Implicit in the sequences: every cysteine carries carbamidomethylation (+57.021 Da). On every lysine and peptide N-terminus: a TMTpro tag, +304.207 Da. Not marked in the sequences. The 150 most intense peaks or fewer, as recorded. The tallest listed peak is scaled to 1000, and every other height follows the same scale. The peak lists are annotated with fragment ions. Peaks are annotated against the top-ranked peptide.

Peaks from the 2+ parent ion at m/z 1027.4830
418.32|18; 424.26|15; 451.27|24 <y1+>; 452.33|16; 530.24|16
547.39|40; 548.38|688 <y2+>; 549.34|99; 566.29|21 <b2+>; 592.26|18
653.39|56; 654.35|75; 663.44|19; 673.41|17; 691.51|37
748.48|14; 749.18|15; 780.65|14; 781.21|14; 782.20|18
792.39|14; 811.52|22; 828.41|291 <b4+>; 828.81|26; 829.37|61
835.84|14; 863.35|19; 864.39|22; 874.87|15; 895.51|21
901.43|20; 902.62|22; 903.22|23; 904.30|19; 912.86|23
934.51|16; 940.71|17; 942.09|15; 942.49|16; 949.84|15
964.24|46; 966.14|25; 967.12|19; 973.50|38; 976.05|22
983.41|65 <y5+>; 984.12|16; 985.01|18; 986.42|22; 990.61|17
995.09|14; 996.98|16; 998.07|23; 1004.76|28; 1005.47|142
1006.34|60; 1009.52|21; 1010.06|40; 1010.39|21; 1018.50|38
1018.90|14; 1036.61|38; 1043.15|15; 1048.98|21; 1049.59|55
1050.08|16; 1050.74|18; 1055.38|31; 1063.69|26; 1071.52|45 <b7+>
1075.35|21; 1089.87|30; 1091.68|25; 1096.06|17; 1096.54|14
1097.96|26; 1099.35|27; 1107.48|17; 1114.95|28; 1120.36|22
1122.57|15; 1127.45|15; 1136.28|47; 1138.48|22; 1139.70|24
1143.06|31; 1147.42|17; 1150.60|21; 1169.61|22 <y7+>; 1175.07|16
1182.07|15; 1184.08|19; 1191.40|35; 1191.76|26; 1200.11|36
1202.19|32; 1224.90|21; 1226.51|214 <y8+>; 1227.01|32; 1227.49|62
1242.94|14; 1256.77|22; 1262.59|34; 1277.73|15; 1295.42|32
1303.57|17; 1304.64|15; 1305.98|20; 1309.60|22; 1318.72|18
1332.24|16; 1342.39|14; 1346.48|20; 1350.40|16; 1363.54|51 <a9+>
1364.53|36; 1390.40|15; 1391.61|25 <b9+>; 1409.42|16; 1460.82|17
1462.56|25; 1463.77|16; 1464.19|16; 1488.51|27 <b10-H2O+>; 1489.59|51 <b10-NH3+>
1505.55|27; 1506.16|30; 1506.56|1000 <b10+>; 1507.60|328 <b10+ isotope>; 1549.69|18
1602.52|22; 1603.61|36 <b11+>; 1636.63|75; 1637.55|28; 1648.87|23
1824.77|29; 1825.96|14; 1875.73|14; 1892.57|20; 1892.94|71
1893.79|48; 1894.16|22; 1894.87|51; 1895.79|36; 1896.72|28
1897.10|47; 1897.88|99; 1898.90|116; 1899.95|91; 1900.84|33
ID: FNFDGGECCDPK 99%
Modified residues: only the fixed ones
Molecular formula: C76[13C]14H134N18[15N]4O28S2
Theoretical neutral mass: 2052.9530 Da
Precursor mass error: -0.8 ppm
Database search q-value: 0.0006
Measured neutral mass: 2052.951 Da
Order not shown by the fragments: F1-N2, F3-D4, G6-E7

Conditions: The sample is from Macaca mulatta. Experimental condition: run type: fraction series; material: seminal fluid; mixed conditions: pre-THC, moderate THC, heavy THC and post-discontinuation samples plus pooled reference. Protease for the digest: trypsin. The instrument used was Orbitrap Fusion. Fragments were measured at unit resolution, so match them within 0.5 m/z.